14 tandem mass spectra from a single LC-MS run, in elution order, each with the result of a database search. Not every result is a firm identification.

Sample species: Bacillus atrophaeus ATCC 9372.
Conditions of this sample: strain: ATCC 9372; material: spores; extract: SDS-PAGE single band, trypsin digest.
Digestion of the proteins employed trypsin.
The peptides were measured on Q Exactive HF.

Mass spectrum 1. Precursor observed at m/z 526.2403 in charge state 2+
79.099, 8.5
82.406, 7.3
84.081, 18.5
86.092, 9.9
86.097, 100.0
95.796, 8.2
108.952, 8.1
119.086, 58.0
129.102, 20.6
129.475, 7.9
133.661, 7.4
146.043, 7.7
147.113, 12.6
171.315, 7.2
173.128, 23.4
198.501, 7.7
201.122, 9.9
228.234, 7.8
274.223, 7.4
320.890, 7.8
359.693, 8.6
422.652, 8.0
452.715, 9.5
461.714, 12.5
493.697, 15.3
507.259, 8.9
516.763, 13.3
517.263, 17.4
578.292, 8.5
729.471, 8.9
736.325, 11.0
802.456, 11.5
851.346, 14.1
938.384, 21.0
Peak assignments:
84.081 imm K-NH3
86.097 imm L/I
129.102 y1-H2O+
147.113 y1+
173.128 a2+
201.122 b2+
507.259 y4+
736.325 y6+
851.346 y7+
938.384 y8+
Shortlist:
  LSDNDTQMK (prob. 99%)

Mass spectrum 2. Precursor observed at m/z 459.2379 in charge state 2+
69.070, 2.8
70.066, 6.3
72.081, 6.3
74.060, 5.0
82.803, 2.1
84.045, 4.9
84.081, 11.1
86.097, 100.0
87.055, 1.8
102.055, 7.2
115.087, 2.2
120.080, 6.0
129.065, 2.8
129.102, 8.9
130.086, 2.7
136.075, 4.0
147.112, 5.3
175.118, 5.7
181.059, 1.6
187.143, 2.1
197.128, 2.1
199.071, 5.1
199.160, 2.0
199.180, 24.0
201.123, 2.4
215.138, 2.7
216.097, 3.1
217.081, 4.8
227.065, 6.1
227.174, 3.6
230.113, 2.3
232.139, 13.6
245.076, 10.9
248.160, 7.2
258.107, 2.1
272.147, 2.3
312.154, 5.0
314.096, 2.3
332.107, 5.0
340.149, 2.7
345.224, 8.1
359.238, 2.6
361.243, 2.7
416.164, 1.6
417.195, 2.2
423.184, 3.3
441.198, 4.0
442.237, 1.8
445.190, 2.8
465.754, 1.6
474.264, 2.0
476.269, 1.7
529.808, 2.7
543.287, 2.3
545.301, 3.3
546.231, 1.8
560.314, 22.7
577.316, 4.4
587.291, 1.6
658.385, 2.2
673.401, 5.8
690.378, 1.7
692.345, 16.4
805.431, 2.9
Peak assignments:
74.060 imm T
84.045 imm E-H2O
86.097 imm L/I
87.055 imm N
102.055 a1+
175.118 y1+
187.143 internal-IT-CO
197.128 internal-IT-H2O
215.138 internal-IT
216.097 internal-TN
217.081 a2+
227.065 b2-H2O+
232.139 y2+
245.076 b2+
272.147 y5-NH3++
340.149 b3-H2O+
345.224 y3+
441.198 b4-H2O+
442.237 y4-NH3+
543.287 y5-NH3+
560.314 y5+
673.401 y6+
Shortlist:
  EDITNIGR (prob. 99%)
Further peaks fit a co-eluting peptide: IIDTDITK, charge 2, m/z 459.76; its peaks: y1+ 147.112, b2+ 227.174, y2+ 248.160, y3+ 361.243, y4+ 476.269, y5+ 577.316, y6+ 692.345, y7+ 805.431

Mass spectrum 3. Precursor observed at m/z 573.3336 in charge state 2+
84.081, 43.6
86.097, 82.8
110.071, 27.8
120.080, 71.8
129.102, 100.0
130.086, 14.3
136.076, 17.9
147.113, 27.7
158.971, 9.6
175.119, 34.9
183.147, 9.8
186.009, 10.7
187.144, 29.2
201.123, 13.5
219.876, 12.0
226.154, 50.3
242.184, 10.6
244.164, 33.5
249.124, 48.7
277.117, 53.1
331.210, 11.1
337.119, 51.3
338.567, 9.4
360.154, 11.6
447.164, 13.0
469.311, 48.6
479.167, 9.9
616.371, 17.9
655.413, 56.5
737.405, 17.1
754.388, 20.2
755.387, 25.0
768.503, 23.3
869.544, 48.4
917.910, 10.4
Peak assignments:
84.081 imm K-NH3
86.097 imm L/I
120.080 imm F
129.102 y1-H2O+
130.086 y1-NH3+
147.113 y1+
201.123 internal-IS
226.154 y2-H2O+
244.164 y2+
249.124 a2+
277.117 b2+
360.154 b3-H2O+
469.311 y4+
655.413 y6+
768.503 y7+
869.544 y8+
Shortlist:
  FETISVPKPK (prob. 99%)

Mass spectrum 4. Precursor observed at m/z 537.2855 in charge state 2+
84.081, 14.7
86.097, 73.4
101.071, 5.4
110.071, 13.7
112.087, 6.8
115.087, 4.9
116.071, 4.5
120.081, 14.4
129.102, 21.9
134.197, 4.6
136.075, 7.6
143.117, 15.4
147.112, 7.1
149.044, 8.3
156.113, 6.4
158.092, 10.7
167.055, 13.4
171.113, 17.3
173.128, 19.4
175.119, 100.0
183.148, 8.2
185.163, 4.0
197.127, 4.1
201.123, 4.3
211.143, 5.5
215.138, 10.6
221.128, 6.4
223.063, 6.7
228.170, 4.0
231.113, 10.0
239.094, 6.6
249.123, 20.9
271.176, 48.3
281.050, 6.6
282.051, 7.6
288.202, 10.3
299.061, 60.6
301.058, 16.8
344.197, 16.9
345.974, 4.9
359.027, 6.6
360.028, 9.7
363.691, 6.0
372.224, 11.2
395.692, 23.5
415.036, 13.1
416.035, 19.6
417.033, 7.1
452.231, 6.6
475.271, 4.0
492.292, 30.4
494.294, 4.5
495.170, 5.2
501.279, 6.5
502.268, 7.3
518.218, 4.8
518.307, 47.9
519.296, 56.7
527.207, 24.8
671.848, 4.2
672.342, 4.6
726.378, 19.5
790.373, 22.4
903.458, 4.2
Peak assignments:
86.097 imm L/I
112.087 imm R-NH3
143.117 a2+
158.092 y1-NH3+
171.113 b2+
175.119 y1+
363.691 y6-CH4SO++
395.692 y6++
452.231 y7++
726.378 y6-CH4SO+
790.373 y6+
903.458 y7+
Shortlist:
  AVLPEM(+15.99)IER (prob. 85%)

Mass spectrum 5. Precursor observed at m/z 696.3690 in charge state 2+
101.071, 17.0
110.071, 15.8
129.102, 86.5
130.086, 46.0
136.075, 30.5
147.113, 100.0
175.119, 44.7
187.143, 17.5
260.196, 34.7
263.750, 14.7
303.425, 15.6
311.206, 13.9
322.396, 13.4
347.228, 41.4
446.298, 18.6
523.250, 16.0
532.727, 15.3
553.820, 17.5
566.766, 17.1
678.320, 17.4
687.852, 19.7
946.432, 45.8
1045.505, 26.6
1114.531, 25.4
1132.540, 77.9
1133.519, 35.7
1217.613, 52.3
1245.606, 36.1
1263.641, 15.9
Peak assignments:
101.071 imm Q
129.102 y1-H2O+
130.086 y1-NH3+
147.113 y1+
260.196 y2+
347.228 y3+
446.298 y4+
523.250 b9++
566.766 b10++
687.852 p-NH3++
946.432 b8+
1045.505 b9+
1114.531 b10-H2O+
1132.540 b10+
1245.606 b11+
Shortlist:
  GNDQVRFEVSIK (prob. 90%)

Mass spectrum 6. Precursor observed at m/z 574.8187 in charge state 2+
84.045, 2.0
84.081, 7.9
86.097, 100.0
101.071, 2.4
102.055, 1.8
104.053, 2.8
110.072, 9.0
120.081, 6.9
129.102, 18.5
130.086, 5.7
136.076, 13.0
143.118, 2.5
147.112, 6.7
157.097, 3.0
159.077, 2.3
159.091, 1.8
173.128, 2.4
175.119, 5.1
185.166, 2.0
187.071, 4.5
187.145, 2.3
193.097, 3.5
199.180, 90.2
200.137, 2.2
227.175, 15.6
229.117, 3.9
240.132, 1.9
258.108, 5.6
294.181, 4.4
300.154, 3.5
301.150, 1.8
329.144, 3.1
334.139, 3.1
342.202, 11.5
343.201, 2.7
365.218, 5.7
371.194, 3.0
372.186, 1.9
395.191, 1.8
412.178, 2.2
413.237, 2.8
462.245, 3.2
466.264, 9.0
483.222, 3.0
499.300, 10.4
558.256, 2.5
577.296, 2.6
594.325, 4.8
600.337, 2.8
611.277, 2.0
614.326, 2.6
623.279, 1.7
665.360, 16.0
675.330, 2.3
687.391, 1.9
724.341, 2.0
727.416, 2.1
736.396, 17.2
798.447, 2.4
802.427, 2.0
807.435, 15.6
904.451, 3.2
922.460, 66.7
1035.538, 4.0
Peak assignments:
84.045 imm Q-NH3
84.081 imm K-NH3
86.097 imm L/I
101.071 imm Q
120.081 imm F
129.102 y1-H2O+
130.086 y1-NH3+
147.112 y1+
159.077 internal-DA-CO
187.071 internal-DA
199.180 a2+
227.175 b2+
229.117 internal-ID
258.108 internal-DAA
294.181 y2+
300.154 internal-IDA
301.150 internal-AQT
329.144 internal-DAAA
342.202 b3+
365.218 y3+
371.194 internal-IDAA
372.186 internal-AAQT
413.237 b4+
466.264 y4+
577.296 y5-NH3+
594.325 y5+
665.360 y6+
736.396 y7+
807.435 y8+
904.451 y9-H2O+
922.460 y9+
1035.538 y10+
Shortlist:
  LIDAAAQTAFK (prob. 99%)

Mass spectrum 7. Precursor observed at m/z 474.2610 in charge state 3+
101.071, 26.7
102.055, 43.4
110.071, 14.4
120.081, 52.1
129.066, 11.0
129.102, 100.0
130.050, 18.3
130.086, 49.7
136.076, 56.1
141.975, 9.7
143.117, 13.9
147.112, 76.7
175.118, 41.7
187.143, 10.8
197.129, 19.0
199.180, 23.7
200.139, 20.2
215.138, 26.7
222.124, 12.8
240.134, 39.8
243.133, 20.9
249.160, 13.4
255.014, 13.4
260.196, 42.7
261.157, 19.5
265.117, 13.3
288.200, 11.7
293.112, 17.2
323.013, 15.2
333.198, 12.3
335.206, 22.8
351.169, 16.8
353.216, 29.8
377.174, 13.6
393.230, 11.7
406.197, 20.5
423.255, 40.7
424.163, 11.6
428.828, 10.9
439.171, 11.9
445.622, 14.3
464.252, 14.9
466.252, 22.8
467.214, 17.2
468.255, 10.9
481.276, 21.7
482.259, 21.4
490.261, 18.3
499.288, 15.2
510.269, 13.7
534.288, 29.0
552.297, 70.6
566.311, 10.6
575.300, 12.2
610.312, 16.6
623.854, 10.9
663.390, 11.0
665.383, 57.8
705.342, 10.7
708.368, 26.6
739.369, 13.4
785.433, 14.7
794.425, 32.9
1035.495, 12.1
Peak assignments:
101.071 a1+
102.055 imm E
120.081 b2-H2O++
129.102 y1-H2O+
130.086 y1-NH3+
136.076 imm Y
147.112 y1+
215.138 internal-LE-CO
240.134 b2-NH3+
243.133 internal-LE
260.196 y2+
265.117 internal-EY-CO
293.112 internal-EY
333.198 y5++
353.216 b3-NH3+
406.197 internal-LEY
423.255 y3+
468.255 p-H2O+++
481.276 b4-H2O+
482.259 b4-NH3+
499.288 b4+
534.288 y4-H2O+
552.297 y4+
610.312 b5-NH3+
665.383 y5+
739.369 b6-NH3+
794.425 y6+
Shortlist:
  QKLEQELEYLK (prob. 99%)

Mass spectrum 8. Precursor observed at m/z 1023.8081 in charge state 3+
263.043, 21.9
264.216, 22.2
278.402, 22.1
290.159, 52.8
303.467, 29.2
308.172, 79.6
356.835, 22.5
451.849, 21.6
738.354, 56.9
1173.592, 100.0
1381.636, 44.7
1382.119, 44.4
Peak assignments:
290.159 b3-H2O+
308.172 b3+
738.354 b7+
1173.592 y10+
1381.636 y25++
Shortlist:
  HGLPGEFPGEAM(+15.99)EQANNTPDTIDEKDLK (prob. 60%)

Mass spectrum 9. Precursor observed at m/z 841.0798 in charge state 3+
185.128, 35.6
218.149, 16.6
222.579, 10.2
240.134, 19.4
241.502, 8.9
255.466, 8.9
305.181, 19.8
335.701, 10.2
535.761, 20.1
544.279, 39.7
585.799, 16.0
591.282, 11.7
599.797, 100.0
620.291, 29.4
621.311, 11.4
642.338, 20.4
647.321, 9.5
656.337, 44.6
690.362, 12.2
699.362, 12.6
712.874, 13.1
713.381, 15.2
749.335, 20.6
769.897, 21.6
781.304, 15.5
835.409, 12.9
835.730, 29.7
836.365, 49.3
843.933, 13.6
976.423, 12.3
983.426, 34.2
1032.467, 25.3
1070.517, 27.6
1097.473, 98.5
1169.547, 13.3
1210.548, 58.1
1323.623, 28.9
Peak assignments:
185.128 b2+
218.149 y2+
305.181 y3+
535.761 b9++
591.282 b10-NH3++
599.797 b10++
620.291 y6+
647.321 b11-H2O++
656.337 b11++
699.362 b6+
712.874 b12++
713.381 b12++ isotope
749.335 y7+
769.897 b13++
835.409 p-NH3+++
836.365 y8+
983.426 y9+
1070.517 b9+
1097.473 y10+
1210.548 y11+
1323.623 y12+
Shortlist:
  ALEKQEFSHQLINFSEGEESAK (prob. 99%)

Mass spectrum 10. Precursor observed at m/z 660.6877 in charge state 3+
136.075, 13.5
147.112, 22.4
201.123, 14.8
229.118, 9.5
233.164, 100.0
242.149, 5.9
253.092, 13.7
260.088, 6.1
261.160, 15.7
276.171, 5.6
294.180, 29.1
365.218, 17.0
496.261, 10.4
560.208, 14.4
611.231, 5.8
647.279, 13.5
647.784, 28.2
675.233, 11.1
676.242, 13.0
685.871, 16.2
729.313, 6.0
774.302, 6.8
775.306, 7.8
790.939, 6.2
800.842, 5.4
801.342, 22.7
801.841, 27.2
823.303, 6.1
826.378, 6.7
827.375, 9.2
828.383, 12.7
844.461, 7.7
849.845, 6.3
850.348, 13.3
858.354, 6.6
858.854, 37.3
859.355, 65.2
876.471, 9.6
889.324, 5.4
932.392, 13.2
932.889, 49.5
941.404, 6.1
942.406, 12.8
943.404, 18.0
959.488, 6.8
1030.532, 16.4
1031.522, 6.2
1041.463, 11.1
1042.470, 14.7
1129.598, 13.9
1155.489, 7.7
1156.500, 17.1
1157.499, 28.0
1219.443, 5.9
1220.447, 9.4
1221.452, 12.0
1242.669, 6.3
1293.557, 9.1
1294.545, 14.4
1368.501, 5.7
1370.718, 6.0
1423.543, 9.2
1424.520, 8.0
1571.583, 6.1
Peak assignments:
201.123 a2+
229.118 b2+
685.871 y14++
790.939 y16++
844.461 y8+
876.471 y19++
959.488 y9+
1030.532 y10+
1129.598 y11+
1242.669 y12+
Shortlist:
  VEGGGPIGAIVADANAKGEVR (prob. 90%)

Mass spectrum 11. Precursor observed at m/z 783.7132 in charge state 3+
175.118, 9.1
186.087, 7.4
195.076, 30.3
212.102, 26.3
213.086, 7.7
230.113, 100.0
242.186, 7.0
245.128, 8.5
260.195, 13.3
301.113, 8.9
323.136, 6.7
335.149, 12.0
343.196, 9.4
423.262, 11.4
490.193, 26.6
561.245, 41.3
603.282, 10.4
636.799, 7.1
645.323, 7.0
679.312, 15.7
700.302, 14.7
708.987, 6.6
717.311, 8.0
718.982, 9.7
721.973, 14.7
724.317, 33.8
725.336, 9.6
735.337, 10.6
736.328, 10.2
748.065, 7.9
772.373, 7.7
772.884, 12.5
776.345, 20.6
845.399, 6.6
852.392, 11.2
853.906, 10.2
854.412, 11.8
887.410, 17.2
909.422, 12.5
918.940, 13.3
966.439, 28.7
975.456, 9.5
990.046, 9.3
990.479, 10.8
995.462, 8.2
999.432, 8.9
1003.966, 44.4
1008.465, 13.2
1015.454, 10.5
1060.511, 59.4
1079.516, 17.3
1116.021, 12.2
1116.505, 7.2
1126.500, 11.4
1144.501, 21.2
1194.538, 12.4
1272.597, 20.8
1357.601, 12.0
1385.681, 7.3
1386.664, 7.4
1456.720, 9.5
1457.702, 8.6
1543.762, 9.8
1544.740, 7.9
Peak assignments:
212.102 b2-H2O+
213.086 b2-NH3+
230.113 b2+
242.186 y2-H2O+
260.195 y2+
301.113 internal-GDQ
343.196 b3+
423.262 y3+
636.799 y10++
772.373 y13++
845.399 y14-NH3++
853.906 y14++
854.412 y14++ isotope
887.410 y7+
909.422 y15-NH3++
966.439 y16-H2O++
975.456 y16++
995.462 y17-NH3++
1003.966 y17++
1015.454 y8+
1060.511 y18++
1116.021 y19-NH3++
1126.500 y9-H2O+
1144.501 y9+
1272.597 y10+
1385.681 y11+
1456.720 y12+
1543.762 y13+
Shortlist:
  TQLGDQYSALKEQYGEDYLK (prob. 99%)

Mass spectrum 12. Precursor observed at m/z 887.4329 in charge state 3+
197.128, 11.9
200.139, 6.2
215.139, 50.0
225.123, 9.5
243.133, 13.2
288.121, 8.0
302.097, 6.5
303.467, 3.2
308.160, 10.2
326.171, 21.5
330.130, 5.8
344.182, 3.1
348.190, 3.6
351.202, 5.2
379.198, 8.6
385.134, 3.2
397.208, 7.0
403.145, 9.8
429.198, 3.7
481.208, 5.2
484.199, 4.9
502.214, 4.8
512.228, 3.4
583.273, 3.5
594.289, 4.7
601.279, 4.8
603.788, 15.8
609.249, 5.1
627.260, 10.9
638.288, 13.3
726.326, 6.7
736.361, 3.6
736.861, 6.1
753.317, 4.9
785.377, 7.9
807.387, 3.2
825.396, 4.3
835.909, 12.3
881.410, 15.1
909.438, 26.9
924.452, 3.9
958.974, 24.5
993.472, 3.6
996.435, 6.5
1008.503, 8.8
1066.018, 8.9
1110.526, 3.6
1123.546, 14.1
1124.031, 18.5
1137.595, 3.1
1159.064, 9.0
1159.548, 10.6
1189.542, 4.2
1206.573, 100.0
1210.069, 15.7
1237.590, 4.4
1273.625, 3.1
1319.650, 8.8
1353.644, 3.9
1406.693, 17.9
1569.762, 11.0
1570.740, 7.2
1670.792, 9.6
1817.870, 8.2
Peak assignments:
215.139 a2+
225.123 b2-H2O+
243.133 b2+
288.121 internal-TAD
302.097 internal-ADD
326.171 b3-H2O+
330.130 internal-DDV
344.182 b3+
348.190 internal-VFT
397.208 b4-H2O+
403.145 internal-TADD
429.198 internal-DDVV
512.228 b5-H2O+
603.788 y10++
627.260 b6-H2O+
638.288 y5+
726.326 b7-H2O+
753.317 y6+
785.377 y13++
825.396 b8-H2O+
835.909 y14++
881.410 y7+
909.438 y15++
958.974 y16++
996.435 y8+
1008.503 y17++
1066.018 y18++
1123.546 y19++
1159.064 y20++
1189.542 y10-NH3+
1206.573 y10+
1319.650 y11+
1406.693 y12+
1569.762 y13+
1670.792 y14+
1817.870 y15+
Shortlist:
  ELTADDVVFTYSIPLDKDYNGER (prob. 99%)

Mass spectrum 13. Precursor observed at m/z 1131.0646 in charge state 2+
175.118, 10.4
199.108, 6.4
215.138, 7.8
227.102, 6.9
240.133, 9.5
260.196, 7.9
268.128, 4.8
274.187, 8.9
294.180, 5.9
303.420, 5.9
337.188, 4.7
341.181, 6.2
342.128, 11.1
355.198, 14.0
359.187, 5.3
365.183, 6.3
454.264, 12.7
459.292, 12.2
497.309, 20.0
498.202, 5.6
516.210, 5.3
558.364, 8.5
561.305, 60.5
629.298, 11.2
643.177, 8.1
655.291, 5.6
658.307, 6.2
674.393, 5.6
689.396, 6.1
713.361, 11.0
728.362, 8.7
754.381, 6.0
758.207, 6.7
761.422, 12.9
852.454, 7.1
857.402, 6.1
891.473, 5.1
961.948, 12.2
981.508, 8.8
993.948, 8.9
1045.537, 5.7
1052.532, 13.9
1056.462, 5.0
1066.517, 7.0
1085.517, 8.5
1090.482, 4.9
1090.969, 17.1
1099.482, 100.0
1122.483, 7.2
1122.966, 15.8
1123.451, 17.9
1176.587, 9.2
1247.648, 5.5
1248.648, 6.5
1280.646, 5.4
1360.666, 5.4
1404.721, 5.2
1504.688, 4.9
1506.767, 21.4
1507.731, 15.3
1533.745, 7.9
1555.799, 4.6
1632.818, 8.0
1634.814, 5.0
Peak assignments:
365.183 y3+
497.309 y5-CH4SO+
498.202 b5-H2O+
516.210 b5+
561.305 y5+
629.298 b6+
674.393 y6+
728.362 b7+
761.422 y7+
857.402 b8+
1085.517 b10+
1404.721 y13+
1533.745 y14+
1632.818 y15+
Shortlist:
  MADPTIVEEVMNAVSIPVM(+15.99)AK (prob. 90%)

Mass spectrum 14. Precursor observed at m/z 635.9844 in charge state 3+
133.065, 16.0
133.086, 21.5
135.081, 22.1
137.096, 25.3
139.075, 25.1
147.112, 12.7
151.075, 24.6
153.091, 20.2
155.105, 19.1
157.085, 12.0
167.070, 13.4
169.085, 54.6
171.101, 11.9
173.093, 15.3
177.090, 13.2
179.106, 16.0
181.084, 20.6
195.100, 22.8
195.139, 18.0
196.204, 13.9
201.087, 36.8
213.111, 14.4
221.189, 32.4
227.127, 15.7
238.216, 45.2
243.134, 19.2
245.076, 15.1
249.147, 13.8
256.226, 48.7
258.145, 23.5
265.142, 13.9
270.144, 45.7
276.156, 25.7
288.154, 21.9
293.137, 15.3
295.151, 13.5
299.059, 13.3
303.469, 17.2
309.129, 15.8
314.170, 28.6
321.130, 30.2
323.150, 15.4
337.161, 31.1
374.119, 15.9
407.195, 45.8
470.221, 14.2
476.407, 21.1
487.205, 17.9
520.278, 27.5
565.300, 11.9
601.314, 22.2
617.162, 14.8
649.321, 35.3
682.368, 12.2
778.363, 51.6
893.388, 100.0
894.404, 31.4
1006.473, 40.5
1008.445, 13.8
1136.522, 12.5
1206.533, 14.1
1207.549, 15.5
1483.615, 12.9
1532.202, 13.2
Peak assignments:
147.112 y1+
258.145 y2-H2O+
270.144 b3-H2O+
276.156 y2+
288.154 b3+
314.170 internal-IEA
374.119 internal-DEE
407.195 y3+
487.205 internal-ELDE
520.278 y4+
601.314 b6+
649.321 y5+
682.368 b7-H2O+
778.363 y6+
893.388 y7+
1006.473 y8+
Shortlist:
  SSLIEAVAELDEELMEK (prob. 99%)